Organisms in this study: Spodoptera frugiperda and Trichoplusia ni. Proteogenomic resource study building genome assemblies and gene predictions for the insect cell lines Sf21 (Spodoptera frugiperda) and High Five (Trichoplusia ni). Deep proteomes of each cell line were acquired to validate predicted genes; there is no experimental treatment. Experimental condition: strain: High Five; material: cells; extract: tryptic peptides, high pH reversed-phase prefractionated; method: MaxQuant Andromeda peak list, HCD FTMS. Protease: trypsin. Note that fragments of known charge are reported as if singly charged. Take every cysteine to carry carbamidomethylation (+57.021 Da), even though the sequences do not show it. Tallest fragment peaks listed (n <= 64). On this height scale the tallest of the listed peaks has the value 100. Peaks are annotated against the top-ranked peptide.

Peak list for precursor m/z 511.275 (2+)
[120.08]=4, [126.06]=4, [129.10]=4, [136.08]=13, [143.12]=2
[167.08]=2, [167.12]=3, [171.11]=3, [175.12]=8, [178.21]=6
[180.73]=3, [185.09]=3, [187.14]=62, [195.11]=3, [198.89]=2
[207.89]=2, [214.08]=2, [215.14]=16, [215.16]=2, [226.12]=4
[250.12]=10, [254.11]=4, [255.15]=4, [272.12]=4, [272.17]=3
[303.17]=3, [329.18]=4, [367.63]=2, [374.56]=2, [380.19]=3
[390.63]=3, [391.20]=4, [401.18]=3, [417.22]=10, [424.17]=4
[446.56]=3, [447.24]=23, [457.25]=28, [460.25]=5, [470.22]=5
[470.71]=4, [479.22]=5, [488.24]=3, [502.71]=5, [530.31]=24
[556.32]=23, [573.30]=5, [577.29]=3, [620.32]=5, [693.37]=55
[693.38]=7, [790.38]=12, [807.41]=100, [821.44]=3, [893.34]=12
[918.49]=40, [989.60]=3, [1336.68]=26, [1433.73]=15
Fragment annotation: immonium Y = 136.08 | y1 = 175.12 | a2 = 187.14 | b2 = 215.14 | y3 = 303.17 | b3 = 329.18 | LNY internal = 391.20 | y4 = 417.22 | y5 = 530.31 | y6 = 693.37 | y7-NH3 = 790.38 | y7 = 807.41
What it could be: {"TLNYLNAGR": "99%"}
Modified residues: none; Monoisotopic mass: 1020.5352 Da; Bonds covered: 6 of 8; Order not shown by the fragments: T1-L2, A7-G8